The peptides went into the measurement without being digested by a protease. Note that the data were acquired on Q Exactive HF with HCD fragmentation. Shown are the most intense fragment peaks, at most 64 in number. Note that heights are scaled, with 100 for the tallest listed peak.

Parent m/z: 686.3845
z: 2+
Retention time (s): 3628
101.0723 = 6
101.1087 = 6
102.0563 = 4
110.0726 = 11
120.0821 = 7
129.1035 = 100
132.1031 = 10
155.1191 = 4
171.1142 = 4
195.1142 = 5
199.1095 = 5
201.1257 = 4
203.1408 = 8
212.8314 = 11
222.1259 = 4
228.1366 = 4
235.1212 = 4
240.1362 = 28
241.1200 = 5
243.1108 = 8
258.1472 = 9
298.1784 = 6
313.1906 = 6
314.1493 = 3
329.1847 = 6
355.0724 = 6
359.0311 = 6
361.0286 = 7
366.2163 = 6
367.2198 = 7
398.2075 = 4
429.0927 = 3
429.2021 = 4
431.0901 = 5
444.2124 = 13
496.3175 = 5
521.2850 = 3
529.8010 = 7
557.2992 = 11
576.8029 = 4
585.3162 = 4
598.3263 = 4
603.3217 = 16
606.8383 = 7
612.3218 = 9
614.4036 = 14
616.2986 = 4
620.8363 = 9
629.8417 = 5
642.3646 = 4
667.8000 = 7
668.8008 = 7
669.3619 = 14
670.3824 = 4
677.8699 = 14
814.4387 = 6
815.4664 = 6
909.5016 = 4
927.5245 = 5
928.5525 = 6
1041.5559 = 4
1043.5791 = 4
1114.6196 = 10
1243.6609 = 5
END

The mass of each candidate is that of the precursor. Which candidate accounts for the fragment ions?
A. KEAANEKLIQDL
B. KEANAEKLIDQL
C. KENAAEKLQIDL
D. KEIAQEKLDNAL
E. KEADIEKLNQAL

KEADIEKLNQAL, choice E. b and y ions that find a matching peak: 7 for A, 7 for B, 5 for C, 7 for D and 17 for E.

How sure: very strong, 99%
Labelled peaks: b(2)-18 = 240.14 | precursor-17^2 = 677.87 | b(4) = 444.21 | b(5) = 557.30 | y(1) = 132.10 | y(10) = 1114.62 | b(11)^2 = 620.84 | b(2) = 258.15 | b(11)-17^2 = 612.32 | y(2) = 203.14 | Imm-Q = 101.07 | b(7) = 814.44 | y(7) = 815.47 | a(1) = 101.11 | b(3) = 329.18 | y(3)-18 = 313.19 | y(8) = 928.55 | b(8) = 927.52 | y(11) = 1243.66 | b(2)-17 = 241.12 | b(9) = 1041.56 | b(10)-17^2 = 576.80 | y(9) = 1043.58 | b(10)^2 = 585.32 | b(8)-18 = 909.50 | internal-EADI = 429.20 | Imm-E = 102.06 | internal-NQA = 314.15 | b(9)^2 = 521.29